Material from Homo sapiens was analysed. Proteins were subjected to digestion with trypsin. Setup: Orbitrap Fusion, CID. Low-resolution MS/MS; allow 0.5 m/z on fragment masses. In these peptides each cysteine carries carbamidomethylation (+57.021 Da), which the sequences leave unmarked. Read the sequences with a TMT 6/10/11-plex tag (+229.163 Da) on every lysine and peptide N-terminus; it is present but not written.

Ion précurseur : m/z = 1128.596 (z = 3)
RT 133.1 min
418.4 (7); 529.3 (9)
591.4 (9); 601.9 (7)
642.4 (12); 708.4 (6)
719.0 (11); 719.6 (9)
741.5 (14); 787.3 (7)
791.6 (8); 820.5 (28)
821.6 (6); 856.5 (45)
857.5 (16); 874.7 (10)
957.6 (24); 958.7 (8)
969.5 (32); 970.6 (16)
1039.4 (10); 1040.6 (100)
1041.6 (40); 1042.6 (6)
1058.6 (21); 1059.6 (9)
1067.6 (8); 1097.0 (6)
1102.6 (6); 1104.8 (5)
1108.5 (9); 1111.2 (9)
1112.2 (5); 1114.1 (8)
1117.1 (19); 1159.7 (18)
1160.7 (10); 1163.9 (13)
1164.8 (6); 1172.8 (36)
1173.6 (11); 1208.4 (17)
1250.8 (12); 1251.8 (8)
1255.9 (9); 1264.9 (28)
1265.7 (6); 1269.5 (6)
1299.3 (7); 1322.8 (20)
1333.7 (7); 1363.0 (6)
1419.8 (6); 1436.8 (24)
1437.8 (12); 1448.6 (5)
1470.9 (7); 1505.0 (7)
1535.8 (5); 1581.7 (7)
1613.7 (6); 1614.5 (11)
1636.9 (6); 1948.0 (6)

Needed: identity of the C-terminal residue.
Lysine, K.

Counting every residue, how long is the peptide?
26 amino acid residues.

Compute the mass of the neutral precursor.
A neutral mass of 3382.766 Da follows from (m/z − 1.00728) × 3.

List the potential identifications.
  GNQLVDLAPLGYNYTVNYTTHTQTNK 99%

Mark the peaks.
b3 at 529.3, y3 at 591.4, b4 at 642.4, y10++ at 719.0, b5 at 741.5, y5 at 820.5, y5 isotope at 821.6, b6 at 856.5, b6 isotope at 857.5, b14++ at 874.7, y6 at 957.6, y6 isotope at 958.7, b7 at 969.5, b7 isotope at 970.6, y15++ at 1039.4, b8 at 1040.6, b8 isotope at 1041.6, y7 at 1058.6, y7 isotope at 1059.6, y16++ at 1067.6, y8 at 1159.7, y8 isotope at 1160.7, y18++ at 1172.8, y19++ at 1208.4, b10 at 1250.8, b10 isotope at 1251.8, y20++ at 1264.9, y9 at 1322.8, y10 at 1436.8, y10 isotope at 1437.8, b12 at 1470.9, b25++ at 1505.0, y11 at 1535.8, y12 at 1636.9, b16 at 1948.0

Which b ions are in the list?
b3, b4, b5, b6, b7, b8, b10, b12, b14, b16 and b25.

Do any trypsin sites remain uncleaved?
None were missed.